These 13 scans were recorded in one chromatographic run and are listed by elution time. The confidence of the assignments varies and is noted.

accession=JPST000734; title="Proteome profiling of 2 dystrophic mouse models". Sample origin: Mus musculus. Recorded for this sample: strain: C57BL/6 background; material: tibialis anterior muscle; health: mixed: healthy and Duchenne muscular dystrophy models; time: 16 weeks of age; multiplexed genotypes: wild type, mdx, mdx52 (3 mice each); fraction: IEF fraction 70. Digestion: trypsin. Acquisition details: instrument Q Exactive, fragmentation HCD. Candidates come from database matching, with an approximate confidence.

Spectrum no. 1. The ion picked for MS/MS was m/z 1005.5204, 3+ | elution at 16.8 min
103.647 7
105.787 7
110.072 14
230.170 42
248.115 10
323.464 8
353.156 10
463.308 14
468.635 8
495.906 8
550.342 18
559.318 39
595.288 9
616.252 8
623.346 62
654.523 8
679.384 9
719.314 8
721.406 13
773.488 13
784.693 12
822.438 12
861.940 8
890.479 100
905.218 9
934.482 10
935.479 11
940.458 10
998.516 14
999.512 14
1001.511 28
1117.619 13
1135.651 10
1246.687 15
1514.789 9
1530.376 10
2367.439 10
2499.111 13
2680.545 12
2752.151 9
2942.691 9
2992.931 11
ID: (tmt)-GK(tmt)ESQEQPVSDSHQQPNESSK(tmt) as its M+1 isotope
Probability: 0.98
Close rivals: none
Share of listed intensity explained: 65%; Taxon: Mus musculus
Assignments: {"y2+": 463.31, "y3+": 550.34, "y4+": 679.38, "y6+": 890.48, "b3+": 773.49, "b6+": 1117.62, "b6++": 559.32, "b7++": 623.35, "b9++": 721.41, "b11++": 822.44, "b13++": 934.48, "b14++": 998.52, "y7-NH3+": 1001.51, "y15-NH3++": 940.46, "precursor-NH3+++": 999.51, "int. SHQ": 353.16, "imm H": 110.07, "intact tag": 230.17}

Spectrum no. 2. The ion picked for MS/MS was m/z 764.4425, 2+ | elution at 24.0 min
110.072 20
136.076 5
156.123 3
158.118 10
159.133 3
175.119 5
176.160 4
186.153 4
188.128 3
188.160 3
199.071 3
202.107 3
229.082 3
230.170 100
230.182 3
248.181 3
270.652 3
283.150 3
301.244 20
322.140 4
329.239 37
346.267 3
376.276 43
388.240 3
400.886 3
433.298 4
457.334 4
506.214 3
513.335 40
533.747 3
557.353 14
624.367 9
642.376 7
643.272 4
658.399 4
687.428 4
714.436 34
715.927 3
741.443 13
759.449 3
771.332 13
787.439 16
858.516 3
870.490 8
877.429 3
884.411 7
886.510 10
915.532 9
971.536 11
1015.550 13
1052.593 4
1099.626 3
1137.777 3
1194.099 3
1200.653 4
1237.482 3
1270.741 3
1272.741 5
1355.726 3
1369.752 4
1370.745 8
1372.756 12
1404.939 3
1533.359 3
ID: (tmt)-VK(succ)TEVEHK(tmt)
Probability: 0.90
Close rivals: none
Share of listed intensity explained: 63%; Taxon: Mus musculus
Assignments: {"y1+": 376.28, "y2+": 513.34, "y3+": 642.38, "y4+": 741.44, "y5+": 870.49, "y6+": 971.54, "b1+": 329.24, "b2+": 557.35, "b3+": 658.40, "b4+": 787.44, "b5+": 886.51, "b6+": 1015.55, "y3-H2O+": 624.37, "a1+": 301.24, "a4+": 759.45, "a5+": 858.52, "imm H": 110.07, "intact tag": 230.17}

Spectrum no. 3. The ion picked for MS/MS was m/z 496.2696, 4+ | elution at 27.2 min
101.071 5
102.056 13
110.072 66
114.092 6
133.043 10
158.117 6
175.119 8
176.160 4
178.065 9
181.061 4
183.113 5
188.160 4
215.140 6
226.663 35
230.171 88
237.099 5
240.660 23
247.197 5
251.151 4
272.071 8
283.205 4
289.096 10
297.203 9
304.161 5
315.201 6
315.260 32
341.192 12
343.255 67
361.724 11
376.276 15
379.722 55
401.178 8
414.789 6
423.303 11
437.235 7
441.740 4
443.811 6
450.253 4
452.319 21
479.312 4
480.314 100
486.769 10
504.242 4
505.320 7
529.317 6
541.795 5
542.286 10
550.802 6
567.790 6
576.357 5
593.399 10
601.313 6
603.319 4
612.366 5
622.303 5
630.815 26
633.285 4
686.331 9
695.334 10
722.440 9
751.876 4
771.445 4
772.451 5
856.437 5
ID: (tmt)-IHLEC(cam)QVDED(-h2o)RK(tmt)
Probability: 0.85
Close rivals: none
Share of listed intensity explained: 76%; Taxon: Mus musculus
Assignments: {"y1+": 376.28, "y3++": 315.20, "y4++": 379.72, "y5++": 437.24, "y6++": 486.77, "y7++": 550.80, "y8++": 630.82, "y9++": 695.33, "y10++": 751.88, "b1+": 343.26, "b2+": 480.31, "b2++": 240.66, "b3+": 593.40, "b3++": 297.20, "b4+": 722.44, "b4++": 361.72, "b5++": 441.74, "y3-NH3+": 612.37, "y5-NH3+": 856.44, "y7-H2O++": 541.80, "y7-NH3++": 542.29, "y8-NH3++": 622.30, "y9-H2O++": 686.33, "a1+": 315.26, "a2+": 452.32, "int. HL": 251.15, "int. C(cam)Q": 289.10, "imm Q": 101.07, "imm E": 102.06, "imm H": 110.07, "imm C(cam)": 133.04, "intact tag": 230.17}

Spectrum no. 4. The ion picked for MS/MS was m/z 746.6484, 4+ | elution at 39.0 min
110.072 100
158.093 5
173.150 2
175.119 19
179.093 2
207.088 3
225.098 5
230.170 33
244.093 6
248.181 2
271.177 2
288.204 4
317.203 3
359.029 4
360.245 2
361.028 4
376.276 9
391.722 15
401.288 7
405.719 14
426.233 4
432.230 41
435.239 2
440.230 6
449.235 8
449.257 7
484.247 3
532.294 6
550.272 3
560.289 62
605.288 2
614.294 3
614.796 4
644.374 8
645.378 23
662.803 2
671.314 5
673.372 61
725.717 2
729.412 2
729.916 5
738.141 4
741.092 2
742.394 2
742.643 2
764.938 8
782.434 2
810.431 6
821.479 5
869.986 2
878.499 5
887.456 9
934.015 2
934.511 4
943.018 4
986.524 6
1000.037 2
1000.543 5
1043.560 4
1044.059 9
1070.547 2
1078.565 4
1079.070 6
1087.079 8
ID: (tmt)-SDQLHSSNENLANK(tmt)VNENELLR as its M+1 isotope
Probability: 0.99
Close rivals: none
Share of listed intensity explained: 88%; Taxon: Mus musculus
Assignments: {"y1+": 175.12, "y2+": 288.20, "y3+": 401.29, "y5+": 644.37, "y7+": 887.46, "y8+": 986.52, "y10++": 729.41, "y11++": 764.94, "y12++": 821.48, "y13++": 878.50, "y14++": 943.02, "y15++": 1000.04, "y16++": 1043.56, "y17++": 1087.08, "b1+": 317.20, "b2+": 432.23, "b3+": 560.29, "b4+": 673.37, "b5+": 810.43, "b5++": 405.72, "b6++": 449.24, "b9++": 614.29, "b10++": 671.31, "y1-NH3+": 158.09, "y2-NH3+": 271.18, "y13-NH3++": 869.99, "y14-H2O++": 934.02, "y14-NH3++": 934.51, "y17-NH3++": 1078.57, "b6-H2O++": 440.23, "b9-H2O++": 605.29, "b10-NH3++": 662.80, "a3+": 532.29, "a4+": 645.38, "a5+": 782.43, "int. HS-H2O": 207.09, "int. HS": 225.10, "int. DQ": 244.09, "imm H": 110.07, "intact tag": 230.17, "b9++ isotope": 614.80, "y10++ isotope": 729.92, "y15++ isotope": 1000.54, "y16++ isotope": 1044.06, "y17-NH3++ isotope": 1079.07}

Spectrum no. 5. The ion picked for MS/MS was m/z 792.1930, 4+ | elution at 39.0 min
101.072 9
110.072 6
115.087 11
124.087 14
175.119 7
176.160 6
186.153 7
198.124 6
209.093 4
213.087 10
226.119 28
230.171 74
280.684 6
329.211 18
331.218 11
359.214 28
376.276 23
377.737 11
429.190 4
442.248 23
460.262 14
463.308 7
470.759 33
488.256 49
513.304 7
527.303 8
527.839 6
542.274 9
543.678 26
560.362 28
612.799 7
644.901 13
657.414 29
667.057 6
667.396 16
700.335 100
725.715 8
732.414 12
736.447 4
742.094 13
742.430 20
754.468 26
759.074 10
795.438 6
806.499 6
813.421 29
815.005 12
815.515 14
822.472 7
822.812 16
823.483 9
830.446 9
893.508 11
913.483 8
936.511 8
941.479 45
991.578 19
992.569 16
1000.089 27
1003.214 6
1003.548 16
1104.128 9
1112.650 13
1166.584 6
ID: (tmt)-EEPDLQPQPASDALRPRPALPPPSK(tmt) as its M+1 isotope
Probability: 0.99
Close rivals: none
Share of listed intensity explained: 73%; Taxon: Mus musculus
Assignments: {"y1+": 376.28, "y2+": 463.31, "y3+": 560.36, "y3++": 280.68, "y4+": 657.41, "y4++": 329.21, "y5+": 754.47, "y5++": 377.74, "y10++": 644.90, "y13++": 815.01, "y13+++": 543.68, "y17++": 1000.09, "y17+++": 667.06, "y19++": 1112.65, "y19+++": 742.09, "y21+++": 822.47, "b1+": 359.21, "b2+": 488.26, "b4+": 700.34, "b5+": 813.42, "b6+": 941.48, "b8+": 1166.58, "y13-NH3++": 806.50, "y17-NH3++": 991.58, "y19-NH3++": 1104.13, "a1+": 331.22, "a2+": 460.26, "a6+": 913.48, "int. QP-CO": 198.12, "int. PD": 213.09, "int. QP": 226.12, "imm Q": 101.07, "intact tag": 230.17, "y17+++ isotope": 667.40, "y19+++ isotope": 742.43, "y21+++ isotope": 822.81}

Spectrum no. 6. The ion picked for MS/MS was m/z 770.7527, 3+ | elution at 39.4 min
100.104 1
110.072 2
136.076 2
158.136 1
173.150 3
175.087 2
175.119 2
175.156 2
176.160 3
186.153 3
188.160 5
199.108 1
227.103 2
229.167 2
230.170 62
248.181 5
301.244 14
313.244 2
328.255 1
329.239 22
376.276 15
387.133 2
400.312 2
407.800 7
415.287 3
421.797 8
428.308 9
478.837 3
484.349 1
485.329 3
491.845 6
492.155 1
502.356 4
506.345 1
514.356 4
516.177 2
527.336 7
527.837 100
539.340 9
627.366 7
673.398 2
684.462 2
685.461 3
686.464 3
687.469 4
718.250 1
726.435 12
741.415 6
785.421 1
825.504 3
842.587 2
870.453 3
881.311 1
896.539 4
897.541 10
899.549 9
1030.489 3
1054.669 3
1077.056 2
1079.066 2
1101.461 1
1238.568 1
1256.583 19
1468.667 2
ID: (tmt)-VVGK(tmt)PDPEC(cam)EW(ox)YK(tmt)
Probability: 0.90
Close rivals: none
Share of listed intensity explained: 72%; Taxon: Mus musculus
Assignments: {"y1+": 376.28, "y2+": 539.34, "y3+": 741.42, "y4+": 870.45, "y5+": 1030.49, "y7+": 1256.58, "y9+": 1468.67, "b1+": 329.24, "b2+": 428.31, "b3+": 485.33, "b4+": 842.59, "b4++": 421.80, "b6+": 1054.67, "b6++": 527.84, "b10++": 785.42, "y7-H2O+": 1238.57, "a1+": 301.24, "a2+": 400.31, "int. PE-CO": 199.11, "int. PE": 227.10, "int. PEC(cam)": 387.13, "int. GK(tmt)": 415.29, "int. C(cam)EW(ox)": 492.16, "int. VGK(tmt)": 514.36, "int. PEC(cam)E": 516.18, "int. GK(tmt)PD": 627.37, "int. PEC(cam)EW(ox)": 718.25, "int. PEC(cam)EW(ox)Y": 881.31, "imm Y": 136.08, "intact tag": 230.17}

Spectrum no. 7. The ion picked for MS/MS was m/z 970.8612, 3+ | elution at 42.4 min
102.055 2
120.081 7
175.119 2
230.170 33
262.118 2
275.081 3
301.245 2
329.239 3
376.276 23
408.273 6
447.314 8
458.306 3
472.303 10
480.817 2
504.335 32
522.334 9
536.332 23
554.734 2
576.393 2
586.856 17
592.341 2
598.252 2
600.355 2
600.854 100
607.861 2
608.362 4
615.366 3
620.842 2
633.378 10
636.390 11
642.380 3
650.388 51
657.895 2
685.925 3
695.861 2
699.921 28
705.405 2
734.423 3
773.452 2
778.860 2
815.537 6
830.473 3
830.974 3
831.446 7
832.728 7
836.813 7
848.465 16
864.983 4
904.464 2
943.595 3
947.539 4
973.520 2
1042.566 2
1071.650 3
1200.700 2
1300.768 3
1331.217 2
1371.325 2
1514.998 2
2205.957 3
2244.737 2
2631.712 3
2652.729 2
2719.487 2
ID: (tmt)-K(tmt)GAR(cit)AQEVEADSGVEQDPHAK(tmt)
Probability: 0.30
Close rivals: none
Assignments: {"y1+": 376.28, "y2+": 447.31, "b5+": 943.60, "b5++": 472.30, "b6+": 1071.65, "b6++": 536.33, "b7+": 1200.70, "b7++": 600.85, "b8++": 650.39, "b7-NH3++": 592.34, "imm E": 102.06, "intact tag": 230.17}

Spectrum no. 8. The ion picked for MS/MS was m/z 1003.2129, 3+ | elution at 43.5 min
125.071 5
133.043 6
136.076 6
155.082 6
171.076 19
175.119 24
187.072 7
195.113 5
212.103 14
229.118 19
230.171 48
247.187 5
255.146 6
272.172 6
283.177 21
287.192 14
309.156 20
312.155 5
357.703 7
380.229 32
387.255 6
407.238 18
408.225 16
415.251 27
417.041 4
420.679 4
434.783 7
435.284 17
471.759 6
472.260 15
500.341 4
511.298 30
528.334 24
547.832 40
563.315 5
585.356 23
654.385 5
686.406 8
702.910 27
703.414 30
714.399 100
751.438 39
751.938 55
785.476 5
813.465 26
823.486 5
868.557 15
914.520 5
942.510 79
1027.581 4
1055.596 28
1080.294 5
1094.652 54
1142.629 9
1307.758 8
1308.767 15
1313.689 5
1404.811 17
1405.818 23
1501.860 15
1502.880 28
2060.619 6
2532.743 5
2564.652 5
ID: (tmt)-GQIGEVELSTC(cam)TPPGGVPEK(tmt)PAAPR as its M+2 isotope
Probability: 0.99
Close rivals: none
Share of listed intensity explained: 82%; Taxon: Mus musculus
Assignments: {"y1+": 175.12, "y2+": 272.17, "y5+": 511.30, "y6+": 868.56, "y6++": 434.78, "y8+": 1094.65, "y8++": 547.83, "y11+": 1307.76, "y11++": 654.39, "y12+": 1404.81, "y12++": 702.91, "y13+": 1501.86, "y13++": 751.44, "b1+": 287.19, "b2+": 415.25, "b3+": 528.33, "b4+": 585.36, "b5+": 714.40, "b6+": 813.47, "b7+": 942.51, "b8+": 1055.60, "b9+": 1142.63, "y2-NH3+": 255.15, "a2+": 387.26, "a3+": 500.34, "a5+": 686.41, "a6+": 785.48, "a7+": 914.52, "int. PG": 155.08, "int. GE": 187.07, "int. PP": 195.11, "int. PGG": 212.10, "int. EV": 229.12, "int. PPGG": 309.16, "int. PPGGV": 408.23, "int. PEK(tmt)PAA": 823.49, "imm C(cam)": 133.04, "intact tag": 230.17, "y6++ isotope": 435.28, "y12++ isotope": 703.41, "y13++ isotope": 751.94, "y11+ isotope": 1308.77, "y12+ isotope": 1405.82}

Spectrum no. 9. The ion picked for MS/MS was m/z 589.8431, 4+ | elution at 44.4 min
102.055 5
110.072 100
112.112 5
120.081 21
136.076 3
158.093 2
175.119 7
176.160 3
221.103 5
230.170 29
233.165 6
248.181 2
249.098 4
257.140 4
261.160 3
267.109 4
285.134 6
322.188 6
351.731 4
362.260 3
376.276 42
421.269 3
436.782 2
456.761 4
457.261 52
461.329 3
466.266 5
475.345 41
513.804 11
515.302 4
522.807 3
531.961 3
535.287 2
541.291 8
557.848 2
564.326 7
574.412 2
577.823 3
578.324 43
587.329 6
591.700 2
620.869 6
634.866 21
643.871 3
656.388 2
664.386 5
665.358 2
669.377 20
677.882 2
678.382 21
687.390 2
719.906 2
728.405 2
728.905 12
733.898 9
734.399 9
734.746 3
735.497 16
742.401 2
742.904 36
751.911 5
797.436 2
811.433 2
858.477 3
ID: none found

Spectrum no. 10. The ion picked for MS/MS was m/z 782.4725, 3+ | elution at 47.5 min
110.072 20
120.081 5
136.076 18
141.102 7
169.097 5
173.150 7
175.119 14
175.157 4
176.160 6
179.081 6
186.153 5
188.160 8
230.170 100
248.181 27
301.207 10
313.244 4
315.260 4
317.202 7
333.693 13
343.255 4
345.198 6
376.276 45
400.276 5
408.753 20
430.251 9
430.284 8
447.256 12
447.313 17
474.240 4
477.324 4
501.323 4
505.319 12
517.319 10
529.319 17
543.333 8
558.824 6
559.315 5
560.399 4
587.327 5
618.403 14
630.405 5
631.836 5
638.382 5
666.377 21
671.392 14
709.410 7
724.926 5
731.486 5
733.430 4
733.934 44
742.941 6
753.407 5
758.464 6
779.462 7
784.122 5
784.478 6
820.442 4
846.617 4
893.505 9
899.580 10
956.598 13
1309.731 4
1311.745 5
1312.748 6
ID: (tmt)-AELQISANEEAILK(tmt)K(tmt) as its M+1 isotope
Probability: 0.45
Close rivals: (tmt)-AELQISAN(deam)EEAILK(tmt)K(tmt) 0.25
Assignments under the best match: {"y1+": 376.28, "y3+": 846.62, "b1+": 301.21, "b2+": 430.25, "b3+": 543.33, "b4+": 671.39, "b5+": 784.48, "intact tag": 230.17}

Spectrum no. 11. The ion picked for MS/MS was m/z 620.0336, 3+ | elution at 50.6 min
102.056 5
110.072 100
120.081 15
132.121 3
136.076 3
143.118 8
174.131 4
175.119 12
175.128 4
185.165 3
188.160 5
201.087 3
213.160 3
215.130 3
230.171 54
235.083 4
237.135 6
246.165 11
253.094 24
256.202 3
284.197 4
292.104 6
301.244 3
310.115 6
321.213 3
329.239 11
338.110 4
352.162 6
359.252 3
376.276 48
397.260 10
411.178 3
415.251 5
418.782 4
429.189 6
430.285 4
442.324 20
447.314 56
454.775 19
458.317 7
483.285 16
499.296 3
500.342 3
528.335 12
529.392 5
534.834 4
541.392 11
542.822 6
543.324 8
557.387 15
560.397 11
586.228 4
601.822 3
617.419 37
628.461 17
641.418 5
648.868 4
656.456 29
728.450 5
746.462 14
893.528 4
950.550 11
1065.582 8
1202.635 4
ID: no peptide assigned

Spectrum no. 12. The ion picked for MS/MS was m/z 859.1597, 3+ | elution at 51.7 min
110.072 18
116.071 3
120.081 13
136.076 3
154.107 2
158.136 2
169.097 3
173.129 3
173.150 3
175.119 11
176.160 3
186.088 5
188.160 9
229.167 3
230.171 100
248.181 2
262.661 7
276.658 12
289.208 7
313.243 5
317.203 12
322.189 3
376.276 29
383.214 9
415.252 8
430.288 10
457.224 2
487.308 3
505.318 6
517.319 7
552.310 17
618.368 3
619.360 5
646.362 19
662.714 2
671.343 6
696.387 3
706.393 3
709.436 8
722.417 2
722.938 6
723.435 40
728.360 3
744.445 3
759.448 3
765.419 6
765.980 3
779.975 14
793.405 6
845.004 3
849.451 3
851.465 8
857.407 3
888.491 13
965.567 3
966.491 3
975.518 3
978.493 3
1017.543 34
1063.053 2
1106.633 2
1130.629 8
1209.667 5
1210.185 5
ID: (tmt)-SLSELESLK(tmt)LPAE(me)SNEK(tmt)
Probability: 0.90
Close rivals: none
Share of listed intensity explained: 59%; Taxon: Mus musculus
Assignments: {"y1+": 376.28, "y2+": 505.32, "y3+": 619.36, "y4+": 706.39, "y5+": 849.45, "y7+": 1017.54, "y8+": 1130.63, "y9++": 744.45, "y13++": 965.57, "b1+": 317.20, "b2+": 430.29, "b3+": 517.32, "b4+": 646.36, "b5+": 759.45, "b6+": 888.49, "b7+": 975.52, "b9++": 723.44, "b10++": 779.98, "y2-H2O+": 487.31, "a1+": 289.21, "a4+": 618.37, "int. PA": 169.10, "intact tag": 230.17}

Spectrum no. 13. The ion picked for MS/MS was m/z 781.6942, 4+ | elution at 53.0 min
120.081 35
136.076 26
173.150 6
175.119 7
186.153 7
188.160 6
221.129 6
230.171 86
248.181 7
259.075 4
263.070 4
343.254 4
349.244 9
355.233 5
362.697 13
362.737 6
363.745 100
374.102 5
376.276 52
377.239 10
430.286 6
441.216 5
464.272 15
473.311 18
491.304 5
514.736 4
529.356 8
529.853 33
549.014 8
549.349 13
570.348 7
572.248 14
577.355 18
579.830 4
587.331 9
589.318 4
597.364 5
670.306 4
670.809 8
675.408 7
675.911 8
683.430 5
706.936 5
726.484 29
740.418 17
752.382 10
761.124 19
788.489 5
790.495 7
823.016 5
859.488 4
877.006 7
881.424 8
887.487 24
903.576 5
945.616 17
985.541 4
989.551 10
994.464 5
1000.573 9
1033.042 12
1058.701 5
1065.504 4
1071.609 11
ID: (tmt)-FSLYFLAYEDK(tmt)NDIPK(tmt)DK(tmt) as its M+1 isotope
Probability: 0.85
Close rivals: none
Share of listed intensity explained: 54%; Taxon: Mus musculus
Assignments: {"y1+": 376.28, "y2+": 491.30, "y4+": 945.62, "y4++": 473.31, "y5+": 1058.70, "y5++": 529.85, "y8++": 823.02, "y8+++": 549.01, "b1+": 377.24, "b2+": 464.27, "b3+": 577.36, "b4+": 740.42, "b5+": 887.49, "b6+": 1000.57, "b7+": 1071.61, "b13++": 1033.04, "a1+": 349.24, "a5+": 859.49, "int. PK(tmt)D": 570.35, "int. DIPK(tmt)": 683.43, "imm F": 120.08, "imm Y": 136.08, "intact tag": 230.17, "y8+++ isotope": 549.35}